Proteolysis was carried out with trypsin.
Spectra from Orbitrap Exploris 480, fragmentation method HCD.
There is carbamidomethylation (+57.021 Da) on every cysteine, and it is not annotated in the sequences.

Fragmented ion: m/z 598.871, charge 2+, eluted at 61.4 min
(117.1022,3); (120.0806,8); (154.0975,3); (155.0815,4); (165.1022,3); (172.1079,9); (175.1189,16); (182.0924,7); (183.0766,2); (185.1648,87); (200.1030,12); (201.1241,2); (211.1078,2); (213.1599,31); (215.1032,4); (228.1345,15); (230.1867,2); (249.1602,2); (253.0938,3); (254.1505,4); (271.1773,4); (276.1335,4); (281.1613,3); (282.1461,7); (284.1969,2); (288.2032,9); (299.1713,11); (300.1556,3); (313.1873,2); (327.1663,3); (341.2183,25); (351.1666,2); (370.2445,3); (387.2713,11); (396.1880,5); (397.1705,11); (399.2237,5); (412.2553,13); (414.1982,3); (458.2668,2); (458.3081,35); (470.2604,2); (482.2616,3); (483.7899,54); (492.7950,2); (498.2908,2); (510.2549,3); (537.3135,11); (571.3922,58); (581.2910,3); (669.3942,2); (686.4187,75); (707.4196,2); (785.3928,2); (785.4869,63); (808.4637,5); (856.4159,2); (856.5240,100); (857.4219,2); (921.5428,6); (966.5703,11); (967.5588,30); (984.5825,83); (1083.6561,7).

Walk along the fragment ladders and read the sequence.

The neutral mass calculated from the precursor m/z 598.871 and charge 2+ is 1195.727 Da.

y-ion series, C-terminus onward, starting at 19.018 (water plus a proton):
y1 175.1189: +156.1011 = R
y2 288.2032: +113.0843 = L/I
y3 387.2713: +99.0681 = V
y4 458.3081: +71.0368 = A
y5 571.3922: +113.0841 = L/I
y6 686.4187: +115.0265 = D
y7 785.4869: +99.0682 = V
y8 856.5240: +71.0371 = A
y9 984.5825: +128.0585 = Q
y10 1083.6561: +99.0736 = V
From the last y ion up to MH+: 113.08 = L/I

b ions read from the N-terminal end; the starting point is a proton (1.007):
b2 213.1599: +212.1526 = tentatively L/I + V, order unknown
b3 341.2183: +128.0584 = Q
b4 412.2553: +71.0370 = A

Match: IVQAVDIAVIR, calculated mass 1195.729 Da. The mass differences alone cannot distinguish L from I.

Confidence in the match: high
Fragment assignments:
y8+: 856.5240
a2+: 185.1648
y9+: 984.5825
y6+: 686.4187
y7+: 785.4869
y5+: 571.3922
y9-H2O++: 483.7899
y4+: 458.3081
b2+: 213.1599
y9-NH3+: 967.5588
b3+: 341.2183
y1+: 175.1189
int(VQ): 228.1345
b4+: 412.2553
int(QA): 200.1030
y3+: 387.2713
y9-H2O+: 966.5703
int(VQA): 299.1713
int(QA-CO): 172.1079
y2+: 288.2032
y10+: 1083.6561
int(AVDI): 399.2237
y2-NH3+: 271.1773
int(VD): 215.1032
int(DIA): 300.1556
y3-NH3+: 370.2445
int(QAVD): 414.1982
y9++: 492.7950
int(IAV): 284.1969
y6-NH3+: 669.3942